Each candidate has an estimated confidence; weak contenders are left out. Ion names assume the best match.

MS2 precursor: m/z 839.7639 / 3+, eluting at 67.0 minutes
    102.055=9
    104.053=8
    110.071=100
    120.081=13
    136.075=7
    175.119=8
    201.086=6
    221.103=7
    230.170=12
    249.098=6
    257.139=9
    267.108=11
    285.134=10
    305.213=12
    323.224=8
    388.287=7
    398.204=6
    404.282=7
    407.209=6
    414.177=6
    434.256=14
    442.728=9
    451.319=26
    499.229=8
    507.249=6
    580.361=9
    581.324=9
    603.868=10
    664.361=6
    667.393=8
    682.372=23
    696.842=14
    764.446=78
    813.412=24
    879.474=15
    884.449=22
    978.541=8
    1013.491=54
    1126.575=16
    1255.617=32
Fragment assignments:
451.319 y1
580.361 y2
667.393 y3
764.446 y4
879.474 y5
978.541 y6
434.256 b1
581.324 b2
682.372 b3
813.412 b4
884.449 b5
1013.491 b6
1126.575 b7
1255.617 b8
696.842 b9 2+
664.361 b3-H2O
201.086 int(AE)
249.098 int(EH-H2O)
257.139 int(HF-CO)
267.108 int(EH)
285.134 int(HF)
414.177 int(EHF)
499.229 int(HFVD)
102.055 immonium E
104.053 immonium M
110.071 immonium H
120.081 immonium F
305.213 whole tag
Call: [TMTpro]-EFTMAEIEHFVDPSEK[TMTpro] (0.99)
Molecular formula: C101[13C]14H175N21[15N]4O35S
Monoisotopic mass: 2516.2754 Da
Bonds covered: 15 of 15
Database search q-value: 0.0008
Protein: Glycine--tRNA ligase (GARS1, P41250)
Position in protein: 345-360
Taxon: Homo sapiens
Residues the ladder does not order: none

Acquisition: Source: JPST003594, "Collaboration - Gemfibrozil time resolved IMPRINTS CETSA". Source species: Homo sapiens. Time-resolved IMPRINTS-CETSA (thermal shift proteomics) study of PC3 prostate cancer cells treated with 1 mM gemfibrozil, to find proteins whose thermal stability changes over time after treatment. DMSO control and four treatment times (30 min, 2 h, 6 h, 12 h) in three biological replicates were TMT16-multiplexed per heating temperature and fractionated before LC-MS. Sample details: strain: PC3; fraction: 7. The proteins underwent trypsin digestion. The instrument in this experiment was Q Exactive; ions were fragmented by HCD.